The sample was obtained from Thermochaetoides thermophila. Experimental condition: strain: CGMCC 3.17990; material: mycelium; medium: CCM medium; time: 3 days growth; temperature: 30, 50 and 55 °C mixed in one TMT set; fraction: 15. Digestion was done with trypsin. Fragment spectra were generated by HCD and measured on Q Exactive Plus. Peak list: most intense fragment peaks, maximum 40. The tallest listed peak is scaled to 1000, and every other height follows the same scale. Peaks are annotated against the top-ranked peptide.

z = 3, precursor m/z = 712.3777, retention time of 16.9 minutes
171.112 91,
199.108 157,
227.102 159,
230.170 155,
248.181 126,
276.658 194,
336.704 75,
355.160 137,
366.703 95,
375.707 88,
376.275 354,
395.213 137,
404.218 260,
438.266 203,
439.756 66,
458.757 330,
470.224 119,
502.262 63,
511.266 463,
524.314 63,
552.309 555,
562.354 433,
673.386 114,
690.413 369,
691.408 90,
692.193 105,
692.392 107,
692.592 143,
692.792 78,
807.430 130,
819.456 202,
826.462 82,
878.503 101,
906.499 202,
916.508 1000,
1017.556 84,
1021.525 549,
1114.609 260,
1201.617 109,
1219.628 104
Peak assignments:
* 376.28 = y1 +K(+229.16)
* 562.35 = y2 +W
* 690.41 = y3 +Q
* 819.46 = y4 +E
* 916.51 = y5 +P
* 458.76 = y5^2
* 1017.56 = y6 +T
* 1114.61 = y7 +P
* 438.27 = b2 +(+229.16)-AH
* 552.31 = b3 +N
* 276.66 = b3^2
* 375.71 = b5^2 +PT
* 807.43 = b6 +G
* 404.22 = b6^2
* 906.50 = b7 +V
* 1021.53 = b8 +D
* 511.27 = b8^2
* 1219.63 = b10 +PT
* 673.39 = y3-NH3
* 366.70 = b5-H2O^2
* 395.21 = b6-H2O^2
* 502.26 = b8-H2O^2
* 1201.62 = b10-H2O
* 524.31 = a3
* 878.50 = a7
* 171.11 = int. PT-CO
* 199.11 = int. PT
* 227.10 = int. PE
* 355.16 = int. PEQ
* 470.22 = int. PTGVD
* 230.17 = whole tag
Best hit: (+229.16)-AHNPTGVDPTPEQWK(+229.16)
Match confidence: 99%
Mods: a TMT 6/10/11-plex tag on the N-terminus and a TMT 6/10/11-plex tag on K15
Elemental formula: C90[13C]8H149N23[15N]2O28
Monoisotopic mass: 2134.1213 Da
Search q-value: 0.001
From protein: Aspartate aminotransferase (CTHT_0000600, G0RYU4)
Organism: Chaetomium thermophilum
Stretches of unproven order: A1-H2, P4-T5